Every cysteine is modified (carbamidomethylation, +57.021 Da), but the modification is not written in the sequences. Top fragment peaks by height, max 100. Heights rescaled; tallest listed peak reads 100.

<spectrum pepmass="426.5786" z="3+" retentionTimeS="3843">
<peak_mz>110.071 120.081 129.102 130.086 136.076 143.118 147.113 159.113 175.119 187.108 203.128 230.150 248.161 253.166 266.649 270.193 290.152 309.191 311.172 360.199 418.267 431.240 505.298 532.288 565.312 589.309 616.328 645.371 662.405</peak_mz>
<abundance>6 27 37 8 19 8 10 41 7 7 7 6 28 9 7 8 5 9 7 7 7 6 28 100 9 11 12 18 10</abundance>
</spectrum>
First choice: LRFDLQSGLTK (confidence 99%)
Modified residues: none
Formula: C57H96N16O17
Calculated mass: 1276.7139 Da
From protein: GOLD domain-containing protein (A0A3Q7H8P4)
Organism: Solanum lycopersicum
Neutral mass: 1276.714 Da
Termini: one end was not made by the enzyme
Annotated peaks: 532.288 [b4], 129.102 [y1-H2O], 248.161 [y2], 505.298 [y5], 120.081 [imm F], 645.371 [b5], 616.328 [y6-NH3], 147.113 [y1], 253.166 [b2-NH3], 130.086 [y1-NH3], 270.193 [b2], 266.649 [b4^2], 418.267 [y4], 230.150 [y2-H2O], 431.240 [y8^2]

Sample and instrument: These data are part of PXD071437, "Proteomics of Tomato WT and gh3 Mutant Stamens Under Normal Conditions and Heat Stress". Sample origin: Solanum lycopersicum. Conditions of this sample: strain: Micro-Tom; material: stamens from 10 mm floral buds. The sample was digested using trypsin. Instrument: Q Exactive.